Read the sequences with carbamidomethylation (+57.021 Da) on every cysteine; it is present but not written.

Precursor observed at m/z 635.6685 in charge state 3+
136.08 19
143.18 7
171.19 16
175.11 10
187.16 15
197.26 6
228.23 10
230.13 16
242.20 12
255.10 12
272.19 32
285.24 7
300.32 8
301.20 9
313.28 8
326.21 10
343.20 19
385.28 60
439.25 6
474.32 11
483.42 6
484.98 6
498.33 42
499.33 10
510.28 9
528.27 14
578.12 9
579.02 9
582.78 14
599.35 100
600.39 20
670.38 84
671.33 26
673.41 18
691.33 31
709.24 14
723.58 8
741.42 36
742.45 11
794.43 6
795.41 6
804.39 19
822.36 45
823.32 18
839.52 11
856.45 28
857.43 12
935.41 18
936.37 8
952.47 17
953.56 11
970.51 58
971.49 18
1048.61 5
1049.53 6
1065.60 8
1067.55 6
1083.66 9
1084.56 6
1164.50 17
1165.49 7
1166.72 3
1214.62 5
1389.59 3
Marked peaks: 136.08 immonium Y, 143.18 a2, 171.19 b2, 175.11 y1, 242.20 b3, 255.10 y2-NH3, 272.19 y2, 285.24 a4, 300.32 y5++, 313.28 b4, 385.28 y3, 439.25 b6-H2O, 498.33 y4, 499.33 y4 iso1, 510.28 b7-H2O, 528.27 b7, 582.78 b12++, 599.35 y5, 600.39 y5 iso1, 670.38 y6, 671.33 y6 iso1, 673.41 b8-H2O, 691.33 b8, 723.58 y7-H2O, 741.42 y7, 742.45 y7 iso1, 804.39 b9-H2O, 822.36 b9, 823.32 b9 iso1, 839.52 y8-NH3, 856.45 y8, 857.43 y8 iso1, 935.41 b10, 936.37 b10 iso1, 952.47 y9-H2O, 953.56 y9-H2O iso1, 970.51 y9, 971.49 y9 iso1, 1049.53 b11, 1065.60 y10-H2O, 1083.66 y10, 1084.56 y10 iso1, 1164.50 b12, 1165.49 b12 iso1, 1214.62 y11, 1389.59 b15-H2O
Best match: IGAAGSAYMINDAATILPR (confidence 0.99)
PTMs: none; Elemental formula: C83H137N23O26S; Monoisotopic mass: 1903.9826 Da; Matched intensity: 85%; Backbone bonds with an ion: 15 of 18; Precursor neutral mass: 1903.984 Da; Stretches of unproven order: I1-G2, G5-A7

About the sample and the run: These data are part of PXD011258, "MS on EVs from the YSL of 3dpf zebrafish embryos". Species sampled: Danio rerio. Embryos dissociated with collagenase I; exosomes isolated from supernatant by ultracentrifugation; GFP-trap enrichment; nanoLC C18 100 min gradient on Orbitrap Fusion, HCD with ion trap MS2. Recorded for this sample: material: extracellular vesicles. Cleaved with trypsin. Peptides were fragmented with HCD and the spectra were recorded on LTQ Orbitrap. Fragment tolerance: 0.5 m/z.